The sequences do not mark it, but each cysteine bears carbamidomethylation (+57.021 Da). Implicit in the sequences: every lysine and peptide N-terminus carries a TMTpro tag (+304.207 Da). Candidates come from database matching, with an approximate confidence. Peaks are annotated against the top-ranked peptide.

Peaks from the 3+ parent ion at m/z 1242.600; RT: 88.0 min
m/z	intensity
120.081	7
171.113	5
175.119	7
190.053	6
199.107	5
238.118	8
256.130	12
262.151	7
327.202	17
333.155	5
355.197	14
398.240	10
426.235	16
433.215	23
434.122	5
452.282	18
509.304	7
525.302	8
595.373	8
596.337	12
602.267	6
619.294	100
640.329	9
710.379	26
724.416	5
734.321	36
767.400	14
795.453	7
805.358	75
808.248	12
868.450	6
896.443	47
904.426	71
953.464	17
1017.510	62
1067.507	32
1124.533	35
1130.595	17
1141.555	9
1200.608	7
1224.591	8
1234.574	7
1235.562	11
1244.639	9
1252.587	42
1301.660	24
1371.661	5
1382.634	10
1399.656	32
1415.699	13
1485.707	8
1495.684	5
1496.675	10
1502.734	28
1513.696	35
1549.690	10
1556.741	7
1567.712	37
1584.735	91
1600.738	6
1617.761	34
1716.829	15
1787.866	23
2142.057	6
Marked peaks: imm(F) (120.081), int(VA) (171.113), y1 (175.119), int(PT) (199.107), int(PTG-H2O) (238.118), int(PTG) (256.130), y2 (262.151), int(GVAV) (327.202), int(GQF) (333.155), int(PTGV) (355.197), int(GNII) (398.240), int(PTGVA) (426.235), y4 (433.215), b1 (452.282), b2 (509.304), int(PTGVAV) (525.302), b3 (596.337), y5-NH3 (602.267), y5 (619.294), b4 (710.379), y6 (734.321), b5 (767.400), y7 (805.358), a6 (868.450), b6 (896.443), y8 (904.426), b7 (953.464), y9 (1017.510), b8 (1067.507), b9 (1124.533), y10 (1130.595), a10 (1224.591), b10-H2O (1234.574), b10-NH3 (1235.562), y11 (1244.639), b10 (1252.587), y12 (1301.660), a11 (1371.661), b11-NH3 (1382.634), b11 (1399.656), y13 (1415.699), y14-NH3 (1485.707), b12-H2O (1495.684), b12-NH3 (1496.675), y14 (1502.734), b12 (1513.696), a13 (1556.741), b13-NH3 (1567.712), b13 (1584.735), y15-NH3 (1600.738), y15 (1617.761), y16 (1716.829), y17 (1787.866), y21 (2142.057)
Possible identities:
  FGSNGEGNGQFNAPTGVAVDSNGNIIVADWGNSR (prob. 99%)
Modified residues: only the fixed ones | Theoretical neutral mass: 3724.7791 Da | Intensity explained: 94% | Cleavages seen: 29 of 33 | Protein match: Tripartite motif-containing protein 2 (Trim2, D3ZQG6) | Location: 659-692 | Taxon: Rattus norvegicus | Observed mass: 3724.778 Da | Stretches of unproven order: P14-V17, G31-N32

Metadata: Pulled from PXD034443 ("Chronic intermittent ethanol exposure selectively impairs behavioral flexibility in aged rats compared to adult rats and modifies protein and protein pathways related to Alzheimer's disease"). Species: Rattus norvegicus. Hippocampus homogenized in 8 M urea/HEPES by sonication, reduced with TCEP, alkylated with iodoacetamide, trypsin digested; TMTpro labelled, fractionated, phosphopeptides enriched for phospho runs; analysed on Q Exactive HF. Sample conditions: material: hippocampus; time: aged (70 weeks old at start); tmt mix: ethanol gavage and water gavage rats; fraction: 24. The sample was digested using trypsin. Instrument for these spectra: Q Exactive HF.